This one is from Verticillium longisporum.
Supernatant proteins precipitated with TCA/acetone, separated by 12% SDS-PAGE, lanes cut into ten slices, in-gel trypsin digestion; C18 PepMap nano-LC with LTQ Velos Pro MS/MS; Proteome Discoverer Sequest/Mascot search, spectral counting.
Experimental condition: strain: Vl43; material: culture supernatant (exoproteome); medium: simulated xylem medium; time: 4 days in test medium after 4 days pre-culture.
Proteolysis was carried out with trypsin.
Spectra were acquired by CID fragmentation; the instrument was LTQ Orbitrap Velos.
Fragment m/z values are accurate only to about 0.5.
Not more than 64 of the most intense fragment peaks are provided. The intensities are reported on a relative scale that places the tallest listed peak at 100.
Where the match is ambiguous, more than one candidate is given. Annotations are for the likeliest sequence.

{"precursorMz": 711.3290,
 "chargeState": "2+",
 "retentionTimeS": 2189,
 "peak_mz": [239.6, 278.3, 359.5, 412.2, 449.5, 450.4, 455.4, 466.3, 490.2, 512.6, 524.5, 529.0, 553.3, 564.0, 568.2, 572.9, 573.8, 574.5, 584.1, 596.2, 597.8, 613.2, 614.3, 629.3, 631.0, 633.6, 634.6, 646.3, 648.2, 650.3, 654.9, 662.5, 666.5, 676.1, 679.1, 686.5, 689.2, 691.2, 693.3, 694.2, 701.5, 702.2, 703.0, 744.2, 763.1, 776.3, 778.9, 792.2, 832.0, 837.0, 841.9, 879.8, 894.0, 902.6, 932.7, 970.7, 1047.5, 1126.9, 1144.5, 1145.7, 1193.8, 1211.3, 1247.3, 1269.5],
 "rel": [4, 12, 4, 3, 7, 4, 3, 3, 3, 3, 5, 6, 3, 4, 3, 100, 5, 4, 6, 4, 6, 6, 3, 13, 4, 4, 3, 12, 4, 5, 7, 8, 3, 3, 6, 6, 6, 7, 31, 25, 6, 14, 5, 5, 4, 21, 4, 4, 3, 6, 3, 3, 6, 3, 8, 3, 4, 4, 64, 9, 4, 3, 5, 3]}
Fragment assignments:
613.2 → y4
776.3 → y5
1047.5 → y8
1144.5 → y9
572.9 → y9(2+)
278.3 → b2
490.2 → b4
646.3 → b6
596.2 → y4-NH3
629.3 → b6-NH3
702.2 → precursor-H2O(2+)
614.3 → y4+i
1145.7 → y9+i
Interpretation: YNPDGVYYFQR (very high)
Monoisotopic mass: 1420.6412 Da
Matched intensity: 49%
Backbone bonds with an ion: 5 of 10
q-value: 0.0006
Precursor neutral mass: 1420.643 Da
Order not fixed by the main ion series: Y1-N2, G5-V6, Y8-R11